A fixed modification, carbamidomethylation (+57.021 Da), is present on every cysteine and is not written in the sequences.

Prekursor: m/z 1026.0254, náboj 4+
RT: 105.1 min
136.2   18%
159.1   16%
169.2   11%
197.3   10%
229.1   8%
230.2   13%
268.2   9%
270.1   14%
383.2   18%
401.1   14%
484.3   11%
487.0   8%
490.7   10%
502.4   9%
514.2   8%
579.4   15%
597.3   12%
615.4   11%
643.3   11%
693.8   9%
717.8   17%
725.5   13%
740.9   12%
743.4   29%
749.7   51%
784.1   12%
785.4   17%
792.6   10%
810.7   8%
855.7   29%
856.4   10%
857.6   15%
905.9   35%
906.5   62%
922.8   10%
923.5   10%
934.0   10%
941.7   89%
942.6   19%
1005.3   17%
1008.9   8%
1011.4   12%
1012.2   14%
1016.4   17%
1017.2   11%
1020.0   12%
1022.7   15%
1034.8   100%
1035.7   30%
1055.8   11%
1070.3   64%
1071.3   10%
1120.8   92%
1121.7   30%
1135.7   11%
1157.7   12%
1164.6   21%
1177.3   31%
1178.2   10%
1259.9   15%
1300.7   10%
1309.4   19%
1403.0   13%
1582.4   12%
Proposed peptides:
* IDATLTQPVPVYWTYITAWATPDGTVQFRDDIYKR [99%]
Molecular formula: C191H282N46O55; Theoretical neutral mass: 4100.0684 Da; Intensity explained: 55%; Cleavages seen: 17 of 34; Organism: Methylorubrum extorquens
Labelled peaks: 579.4 [y4]; 749.7 [y12(2+)]; 855.7 [y14(2+)]; 905.9 [y15(2+)]; 941.7 [y16(2+)]; 1034.8 [y17(2+)]; 1070.3 [y18(2+)]; 1120.8 [y19(2+)]; 1177.3 [y20(2+)]; 785.4 [y20(3+)]; 1309.4 [y22(2+)]; 1022.7 [y25(3+)]; 229.1 [b2]; 401.1 [b4]; 514.2 [b5]; 615.4 [b6]; 743.4 [b7]; 1135.7 [b11]; 383.2 [b4-H2O]; 597.3 [b6-H2O]; 725.5 [b7-H2O]; 136.2 [immonium Y]; 159.1 [immonium W]

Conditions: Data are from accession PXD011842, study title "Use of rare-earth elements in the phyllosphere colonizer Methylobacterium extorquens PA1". Species: Methylorubrum extorquens PA1. The sample: strain: PA1; material: bacterial cells. The protease here was trypsin. Recorded with HCD fragmentation (instrument: Orbitrap Fusion). MS2 resolution: low (0.5 m/z tolerance).